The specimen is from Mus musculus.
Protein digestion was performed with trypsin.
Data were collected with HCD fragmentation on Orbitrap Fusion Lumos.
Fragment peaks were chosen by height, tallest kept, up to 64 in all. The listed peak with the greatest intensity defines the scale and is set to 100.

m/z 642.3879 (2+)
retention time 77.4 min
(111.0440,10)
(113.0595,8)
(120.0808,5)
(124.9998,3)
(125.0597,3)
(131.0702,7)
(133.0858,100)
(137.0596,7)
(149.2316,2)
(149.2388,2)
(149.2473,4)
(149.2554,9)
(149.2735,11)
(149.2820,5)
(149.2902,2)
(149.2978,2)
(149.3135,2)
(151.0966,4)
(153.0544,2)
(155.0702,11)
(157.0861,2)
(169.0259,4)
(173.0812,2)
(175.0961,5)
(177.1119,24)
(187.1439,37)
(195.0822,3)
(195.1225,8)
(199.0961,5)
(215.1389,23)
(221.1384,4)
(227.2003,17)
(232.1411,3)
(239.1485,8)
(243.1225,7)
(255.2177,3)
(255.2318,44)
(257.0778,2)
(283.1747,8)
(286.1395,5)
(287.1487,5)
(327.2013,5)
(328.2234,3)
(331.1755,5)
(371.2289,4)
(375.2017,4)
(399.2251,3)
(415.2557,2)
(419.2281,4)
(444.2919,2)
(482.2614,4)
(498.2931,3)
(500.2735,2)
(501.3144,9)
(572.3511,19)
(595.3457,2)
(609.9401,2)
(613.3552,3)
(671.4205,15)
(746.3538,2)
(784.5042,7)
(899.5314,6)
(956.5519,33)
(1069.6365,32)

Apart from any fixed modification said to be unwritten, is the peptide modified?
No, nothing to report.

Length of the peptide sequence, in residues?
The peptide is 13 residues long.

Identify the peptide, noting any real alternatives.
1) TIIGDLVAGLVGR (almost certain, 99%)

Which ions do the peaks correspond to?
232.1411: y_2 +GR, 444.2919: y_4 +LV, 501.3144: y_5 +G, 572.3511: y_6 +A, 671.4205: y_7 +V, 784.5042: y_8 +L, 899.5314: y_9 +D, 956.5519: y_10 +G, 1069.6365: y_11 +I, 215.1389: b_2 +TI, 328.2234: b_3 +I, 500.2735: b_5 +GD, 613.3552: b_6 +L, 482.2614: b_5-18, 595.3457: b_6-18, 187.1439: a_2, 286.1395: internal IGD, 327.2013: internal GLVG, 399.2251: internal IIGD